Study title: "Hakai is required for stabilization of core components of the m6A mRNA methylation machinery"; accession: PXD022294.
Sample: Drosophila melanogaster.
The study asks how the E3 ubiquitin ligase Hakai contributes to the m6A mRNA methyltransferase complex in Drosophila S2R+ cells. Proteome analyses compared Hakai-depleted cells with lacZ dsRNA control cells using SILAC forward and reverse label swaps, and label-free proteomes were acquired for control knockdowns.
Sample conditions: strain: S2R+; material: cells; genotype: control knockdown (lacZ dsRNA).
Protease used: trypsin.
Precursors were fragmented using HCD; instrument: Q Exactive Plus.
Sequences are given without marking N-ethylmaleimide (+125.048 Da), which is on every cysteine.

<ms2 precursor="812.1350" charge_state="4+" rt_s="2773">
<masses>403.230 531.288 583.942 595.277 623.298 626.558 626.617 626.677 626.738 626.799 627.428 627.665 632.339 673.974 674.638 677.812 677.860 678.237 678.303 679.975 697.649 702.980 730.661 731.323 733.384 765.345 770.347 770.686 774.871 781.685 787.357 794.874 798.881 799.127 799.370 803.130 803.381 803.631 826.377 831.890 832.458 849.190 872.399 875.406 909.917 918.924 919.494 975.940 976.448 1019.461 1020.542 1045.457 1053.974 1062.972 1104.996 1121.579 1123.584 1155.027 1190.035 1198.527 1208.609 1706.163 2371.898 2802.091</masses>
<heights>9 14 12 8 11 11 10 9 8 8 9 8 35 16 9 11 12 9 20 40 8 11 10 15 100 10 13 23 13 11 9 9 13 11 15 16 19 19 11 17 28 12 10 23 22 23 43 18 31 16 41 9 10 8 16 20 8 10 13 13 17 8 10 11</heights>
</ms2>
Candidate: KVSNTASTTSHMTTTNSSNSSTTSVTTQQQK, 99%
Calculated mass: 3244.5114 Da | Mass error: -0.1 ppm | Share of listed intensity explained: 52% | Cleavages seen: 14 of 30 | Observed mass: 3244.511 Da | Order taken from the database: K1-M12, T23-S24, Q29-K31
Peaks accounted for: y3 (403.230); y4 (531.288); y5 (632.339); y6 (733.384); y7 (832.458); y9 (1020.542); y10 (1121.579); y11 (1208.609); b12++ (623.298); b15++ (774.871); b16++ (831.890); b17++ (875.406); b17+++ (583.942); b18++ (918.924); b19++ (975.940); b20++ (1019.461); b20+++ (679.975); b21++ (1062.972); b18-H2O++ (909.917); b21-H2O++ (1053.974); b22-NH3++ (1104.996); b23-H2O++ (1155.027); b24-H2O++ (1198.527); b19++ isotope (976.448)